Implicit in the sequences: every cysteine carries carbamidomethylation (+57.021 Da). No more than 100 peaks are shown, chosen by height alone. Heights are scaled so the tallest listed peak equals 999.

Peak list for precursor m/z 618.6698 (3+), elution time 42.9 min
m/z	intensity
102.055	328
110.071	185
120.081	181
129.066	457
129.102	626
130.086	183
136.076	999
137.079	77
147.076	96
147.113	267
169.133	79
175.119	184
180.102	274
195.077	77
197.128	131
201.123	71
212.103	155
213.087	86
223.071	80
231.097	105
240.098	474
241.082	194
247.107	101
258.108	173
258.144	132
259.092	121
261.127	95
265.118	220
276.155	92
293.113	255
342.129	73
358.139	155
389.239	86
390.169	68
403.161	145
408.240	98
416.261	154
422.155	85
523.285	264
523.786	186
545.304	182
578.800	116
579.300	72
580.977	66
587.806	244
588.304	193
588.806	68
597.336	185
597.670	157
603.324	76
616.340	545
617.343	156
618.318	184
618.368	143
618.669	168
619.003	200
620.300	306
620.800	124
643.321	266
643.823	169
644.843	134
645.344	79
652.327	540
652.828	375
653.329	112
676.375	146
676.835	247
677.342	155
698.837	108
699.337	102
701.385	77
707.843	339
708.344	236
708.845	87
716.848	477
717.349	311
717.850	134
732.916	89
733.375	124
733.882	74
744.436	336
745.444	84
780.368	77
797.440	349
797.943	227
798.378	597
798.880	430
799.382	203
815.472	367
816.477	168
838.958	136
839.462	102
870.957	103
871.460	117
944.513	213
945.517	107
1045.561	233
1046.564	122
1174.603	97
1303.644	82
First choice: LM(ox)ELHRQWELLLEK
Probability correct: 0.99
PTMs: oxidation on M2
Mass error: +0.3 ppm
Bond coverage: 9 of 13
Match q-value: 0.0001
Protein: Spectrin alpha chain, non-erythrocytic 1 (SPTAN1, Q13813)
Protein positions: 124-137
Taxon: Homo sapiens
Observed mass: 1852.988 Da
Order not fixed by the main ion series: H5-E9
Assignments:
immonium E: 102.055
immonium H: 110.071
y1-H2O: 129.102
y1-NH3: 130.086
y1: 147.113
b2-CH4SO: 197.128
y2-H2O: 258.144
b2: 261.127
y2: 276.155
y3: 389.239
b3: 390.169
y13^3: 580.977
precursor-CH4SO^3: 597.336
precursor-CH4SO^3+i: 597.670
precursor^3: 618.669
precursor^3+i: 619.003
b9^2: 620.300
b9^2+i: 620.800
y10^2: 676.375
b10^2: 676.835
b10^2+i: 677.342
y11^2: 732.916
y12^2: 797.440
y12^2+i: 797.943
y13-CH4SO^2: 838.958
y13-CH4SO^2+i: 839.462
y13^2: 870.957
y13^2+i: 871.460
Probably mixed in: EQYEEETEAKAELQR (3+), giving y1 175.119, b2 258.108, y3 416.261, y4 545.304, y5 616.340, y6 744.436, y7 815.472, y8 944.513, y9 1045.561, y10 1174.603, y11 1303.644

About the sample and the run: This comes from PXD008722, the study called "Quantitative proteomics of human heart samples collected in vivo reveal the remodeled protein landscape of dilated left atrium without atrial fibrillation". The specimen is from Homo sapiens. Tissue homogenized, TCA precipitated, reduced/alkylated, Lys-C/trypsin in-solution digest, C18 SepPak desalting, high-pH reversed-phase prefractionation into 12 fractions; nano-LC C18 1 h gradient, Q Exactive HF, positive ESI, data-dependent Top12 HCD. Recorded for this sample: material: right atrium biopsy; clinical group: mitral valve regurgitation; fraction: 5. The enzyme used for digestion was trypsin. Frag. method: HCD.